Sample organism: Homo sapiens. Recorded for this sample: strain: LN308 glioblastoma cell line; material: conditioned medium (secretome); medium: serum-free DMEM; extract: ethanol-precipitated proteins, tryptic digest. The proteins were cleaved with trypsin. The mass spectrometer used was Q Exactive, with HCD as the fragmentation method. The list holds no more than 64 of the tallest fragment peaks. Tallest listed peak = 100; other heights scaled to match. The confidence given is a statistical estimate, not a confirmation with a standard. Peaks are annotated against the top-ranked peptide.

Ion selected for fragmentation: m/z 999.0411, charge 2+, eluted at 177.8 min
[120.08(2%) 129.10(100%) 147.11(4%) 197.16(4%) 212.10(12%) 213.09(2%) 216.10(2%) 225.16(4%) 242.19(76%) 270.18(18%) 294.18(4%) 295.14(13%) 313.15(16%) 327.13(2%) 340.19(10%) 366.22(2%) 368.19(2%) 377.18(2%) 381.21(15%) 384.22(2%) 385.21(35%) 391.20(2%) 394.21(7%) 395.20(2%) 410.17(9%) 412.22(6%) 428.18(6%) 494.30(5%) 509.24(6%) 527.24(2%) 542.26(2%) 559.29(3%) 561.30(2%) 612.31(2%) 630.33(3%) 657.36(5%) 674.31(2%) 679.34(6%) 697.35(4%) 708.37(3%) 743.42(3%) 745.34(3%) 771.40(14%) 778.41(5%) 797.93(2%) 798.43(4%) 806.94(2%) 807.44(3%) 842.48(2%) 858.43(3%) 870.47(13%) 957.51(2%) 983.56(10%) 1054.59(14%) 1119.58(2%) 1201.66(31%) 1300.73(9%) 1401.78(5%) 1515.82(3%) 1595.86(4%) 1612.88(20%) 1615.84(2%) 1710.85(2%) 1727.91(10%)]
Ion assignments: y1 = 147.11, y2 = 294.18, y3 = 381.21, y4 = 494.30, y5 = 657.36, y6 = 771.40, y7 = 870.47, y8 = 983.56, y9 = 1054.59, y10 = 1201.66, y11 = 1300.73, y12 = 1401.78, y13 = 1515.82, y14 = 1612.88, y14++ = 806.94, y15 = 1727.91, b2 = 270.18, b3 = 385.21, b6 = 697.35, y14-NH3 = 1595.86, y14-H2O++ = 797.93, y14-NH3++ = 798.43, b6-H2O = 679.34, b7-H2O = 778.41, a1 = 129.10, a2 = 242.19, int PN = 212.10, int DP = 213.09, int NT = 216.10, int PNT-H2O = 295.14, int PNT = 313.15, int DPN = 327.13, int VNY = 377.18, int NYI = 391.20, int PNTV = 412.22, int DPNT = 428.18, int PNTVF = 559.29, int PNTVFA = 630.33, F immonium = 120.08
Top hit: (cam)-VLDPNTVFALVNYISFK (0.70)